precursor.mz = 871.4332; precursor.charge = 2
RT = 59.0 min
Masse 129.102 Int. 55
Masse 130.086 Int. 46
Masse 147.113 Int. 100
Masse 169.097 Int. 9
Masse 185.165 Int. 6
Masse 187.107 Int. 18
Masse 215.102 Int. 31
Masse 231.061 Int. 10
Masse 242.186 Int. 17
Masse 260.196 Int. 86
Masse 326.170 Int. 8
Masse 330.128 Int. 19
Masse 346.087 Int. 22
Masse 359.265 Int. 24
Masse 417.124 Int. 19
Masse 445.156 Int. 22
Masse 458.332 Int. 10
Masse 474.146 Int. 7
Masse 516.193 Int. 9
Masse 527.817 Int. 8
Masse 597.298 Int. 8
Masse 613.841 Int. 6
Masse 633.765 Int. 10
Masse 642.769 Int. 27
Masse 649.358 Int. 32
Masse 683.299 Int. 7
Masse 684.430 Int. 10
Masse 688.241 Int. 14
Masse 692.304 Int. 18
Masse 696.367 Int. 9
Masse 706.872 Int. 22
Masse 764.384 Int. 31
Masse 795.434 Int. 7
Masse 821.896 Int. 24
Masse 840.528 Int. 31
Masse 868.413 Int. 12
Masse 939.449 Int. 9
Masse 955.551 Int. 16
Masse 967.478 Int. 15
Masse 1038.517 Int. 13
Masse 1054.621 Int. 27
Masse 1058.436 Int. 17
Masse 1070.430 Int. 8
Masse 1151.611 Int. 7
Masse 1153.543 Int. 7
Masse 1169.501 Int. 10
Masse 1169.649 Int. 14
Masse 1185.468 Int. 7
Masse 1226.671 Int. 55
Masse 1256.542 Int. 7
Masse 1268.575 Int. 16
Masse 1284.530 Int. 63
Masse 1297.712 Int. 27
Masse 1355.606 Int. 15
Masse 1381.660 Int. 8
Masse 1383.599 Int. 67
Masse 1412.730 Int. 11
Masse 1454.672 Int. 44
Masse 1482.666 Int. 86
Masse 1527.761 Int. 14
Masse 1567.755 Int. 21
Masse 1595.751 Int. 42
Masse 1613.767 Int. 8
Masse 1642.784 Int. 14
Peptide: VDDDAGDVDRPEVVLK
P(correct): 0.99
Alternatives: none found
Modified residues: none | Elemental formula: C73H120N20O29 | Precursor mass error: -0.7 ppm | Cleavages seen: 14 of 15 | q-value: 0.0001 | Protein match: RNA helicase (AXG93_1923s1700, A0A176VDJ7) | Neutral mass: 1740.852 Da | Residues the ladder does not order: P11-E12
Assignments: 129.102 y1-18, 130.086 y1-17, 147.113 y1, 187.107 a2, 215.102 b2, 231.061 DD internal, 242.186 y2-18, 260.196 y2, 326.170 PEV internal, 330.128 b3, 346.087 DDD internal, 359.265 y3, 417.124 DDDA internal, 445.156 b4, 458.332 y4, 516.193 b5, 527.817 y9(2+), 613.841 y11(2+), 633.765 b12-18(2+), 642.769 b12(2+), 649.358 y12(2+), 683.299 b13-18(2+), 684.430 y6, 688.241 b7, 692.304 b13(2+), 706.872 y13(2+), 764.384 y14(2+), 821.896 y15(2+), 840.528 y7, 955.551 y8, 1054.621 y9, 1058.436 b10, 1169.649 y10, 1226.671 y11, 1256.542 a12, 1284.530 b12, 1297.712 y12, 1355.606 a13, 1383.599 b13, 1412.730 y13, 1454.672 a14, 1482.666 b14, 1527.761 y14, 1567.755 a15, 1595.751 b15, 1642.784 y15

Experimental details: The sample was obtained from Marchantia polymorpha. Digested with trypsin. Spectra were acquired by HCD fragmentation; the instrument was Orbitrap Exploris 480.